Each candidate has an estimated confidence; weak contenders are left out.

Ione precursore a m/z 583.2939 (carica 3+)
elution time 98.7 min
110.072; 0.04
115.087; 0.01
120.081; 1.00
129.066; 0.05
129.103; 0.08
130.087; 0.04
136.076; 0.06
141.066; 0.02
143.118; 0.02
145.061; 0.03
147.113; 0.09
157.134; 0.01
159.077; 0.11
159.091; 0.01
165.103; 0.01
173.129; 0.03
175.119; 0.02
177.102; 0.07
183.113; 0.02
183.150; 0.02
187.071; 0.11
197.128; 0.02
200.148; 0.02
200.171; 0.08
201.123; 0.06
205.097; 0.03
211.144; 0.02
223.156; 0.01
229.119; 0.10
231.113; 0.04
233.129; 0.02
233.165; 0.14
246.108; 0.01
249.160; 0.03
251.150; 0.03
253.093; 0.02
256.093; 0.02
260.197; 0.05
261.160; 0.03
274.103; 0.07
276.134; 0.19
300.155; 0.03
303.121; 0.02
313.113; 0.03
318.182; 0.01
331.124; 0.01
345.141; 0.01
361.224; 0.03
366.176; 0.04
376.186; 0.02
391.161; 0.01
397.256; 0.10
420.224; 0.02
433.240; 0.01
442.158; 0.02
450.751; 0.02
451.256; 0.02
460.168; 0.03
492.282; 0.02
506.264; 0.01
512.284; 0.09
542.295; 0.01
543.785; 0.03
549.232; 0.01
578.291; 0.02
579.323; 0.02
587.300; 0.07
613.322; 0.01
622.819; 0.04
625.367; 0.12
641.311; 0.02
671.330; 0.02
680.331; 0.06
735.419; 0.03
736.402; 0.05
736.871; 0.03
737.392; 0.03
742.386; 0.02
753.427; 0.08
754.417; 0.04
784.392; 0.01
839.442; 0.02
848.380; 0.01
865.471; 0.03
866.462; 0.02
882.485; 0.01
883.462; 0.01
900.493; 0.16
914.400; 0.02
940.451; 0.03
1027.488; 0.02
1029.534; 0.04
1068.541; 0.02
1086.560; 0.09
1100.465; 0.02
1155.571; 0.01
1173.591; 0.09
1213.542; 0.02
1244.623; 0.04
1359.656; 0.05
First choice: AGFIDASGEFQLDHIK
How sure: 99%
Molecular formula: C79H118N20O25; Calculated mass: 1746.8577 Da; Mass error: +1.2 ppm; Share of listed intensity explained: 80%; Bonds covered: 14 of 15; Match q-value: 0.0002; Neutral mass: 1746.860 Da
Identified fragments:
mz,ion
147.113,y1
260.197,y2
397.256,y3
512.284,y4
625.367,y5
753.427,y6
900.493,y7
450.751,y7^2+
1029.534,y8
1086.560,y9
543.785,y9^2+
1173.591,y10
587.300,y10^2+
1244.623,y11
622.819,y11^2+
1359.656,y12
680.331,y12^2+
736.871,y13^2+
129.066,b2
276.134,b3
848.380,b9
129.103,y1-18
130.087,y1-17
735.419,y6-18
736.402,y6-17
882.485,y7-18
883.462,y7-17
506.264,y8-18^2+
1068.541,y9-18
1155.571,y10-18
578.291,y10-18^2+
671.330,y12-18^2+
141.066,int. AS-18
145.061,int. SG
159.077,int. AS
177.102,int. GF-28
187.071,int. DA
201.123,int. ID-28
205.097,int. GF
223.156,int. HI-28
229.119,int. ID
233.165,int. FI-28
251.150,int. HI
253.093,int. DH
256.093,int. DAS-18
261.160,int. FI
274.103,int. DAS
300.155,int. IDA
318.182,int. GFI
331.124,int. DASG
345.141,int. ASGE
366.176,int. LDH
376.186,int. FID
110.072,imm. H
120.081,imm. F
451.256,y7^2+ 13C

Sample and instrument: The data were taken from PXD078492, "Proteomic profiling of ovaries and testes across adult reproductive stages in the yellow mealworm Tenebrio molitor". The sample analysed here came from Tenebrio molitor. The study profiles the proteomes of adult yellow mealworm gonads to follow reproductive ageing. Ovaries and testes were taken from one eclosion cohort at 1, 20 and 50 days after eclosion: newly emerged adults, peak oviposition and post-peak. Recorded for this sample: material: ovary; time: 1 days post-eclosion. Enzyme used for proteolysis: trypsin. Run on Q Exactive HF, fragmented with HCD.